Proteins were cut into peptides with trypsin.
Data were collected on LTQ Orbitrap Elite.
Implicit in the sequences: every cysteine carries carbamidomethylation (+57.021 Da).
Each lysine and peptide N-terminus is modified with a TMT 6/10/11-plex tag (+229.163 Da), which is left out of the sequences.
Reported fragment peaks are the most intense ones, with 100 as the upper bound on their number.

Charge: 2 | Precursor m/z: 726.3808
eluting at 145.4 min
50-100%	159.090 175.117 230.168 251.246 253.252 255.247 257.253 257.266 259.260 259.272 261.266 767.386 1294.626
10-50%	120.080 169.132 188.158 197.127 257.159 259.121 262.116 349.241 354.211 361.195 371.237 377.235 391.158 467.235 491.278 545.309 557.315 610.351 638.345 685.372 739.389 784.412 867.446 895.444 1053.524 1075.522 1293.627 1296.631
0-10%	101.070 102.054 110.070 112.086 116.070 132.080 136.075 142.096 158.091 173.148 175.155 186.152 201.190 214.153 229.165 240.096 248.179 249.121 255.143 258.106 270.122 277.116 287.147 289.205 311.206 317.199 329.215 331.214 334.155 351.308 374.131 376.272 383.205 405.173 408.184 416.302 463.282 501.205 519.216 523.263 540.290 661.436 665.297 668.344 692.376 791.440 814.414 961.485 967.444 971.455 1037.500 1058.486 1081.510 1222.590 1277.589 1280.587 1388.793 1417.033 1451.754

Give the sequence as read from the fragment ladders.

A neutral mass of 1450.747 Da follows from the precursor at m/z 726.3808 with charge 2+.

In the y series, reading runs from the C-terminus and begins at water plus a proton (19.018):
y1 175.117: +156.099 = R
y3 371.237: +196.120 = perhaps P + V (order unknown)
y4 557.315: +186.078 = W
y5 685.372: +128.057 = Q
y6 814.414: +129.042 = E
y7 961.485: +147.071 = F
y8 1075.522: +114.037 = N
From the end of the y ladder to the whole peptide (MH+): 376.23 = F with the terminal +229.16

b series from the N-terminal end, starting value H+ (1.007):
b1 377.235: +376.228 = F with the terminal +229.16
b2 491.278: +114.043 = N
b3 638.345: +147.067 = F
b4 767.386: +129.041 = E
b5 895.444: +128.058 = Q

Partial sequence: FNFEQW{196.120}R.

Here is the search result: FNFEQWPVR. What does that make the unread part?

- PV: calculated 196.121, observed 196.120
Whole peptide: calculated 1450.756 Da, measured 1450.747.

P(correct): 0.99
Annotation:
- imm Q, 101.070
- imm E, 102.054
- imm R-NH3, 112.086
- imm F, 120.080
- y(1)-NH3, 158.091
- imm W, 159.090
- y(1), 175.117
- tag ion, 230.168
- y(2)-NH3, 257.159
- a(1), 349.241
- y(3)-NH3, 354.211
- y(3), 371.237
- b(1), 377.235
- internal WPV, 383.205
- internal NFE, 391.158
- internal FEQ, 405.173
- a(2), 463.282
- b(2), 491.278
- internal NFEQ, 519.216
- y(4)-NH3, 540.290
- y(4), 557.315
- a(3), 610.351
- b(3), 638.345
- y(5)-NH3, 668.344
- y(5), 685.372
- a(4), 739.389
- b(4), 767.386
- y(6), 814.414
- a(5), 867.446
- b(5), 895.444
- y(7), 961.485
- y(8), 1075.522
- precursor, 1451.754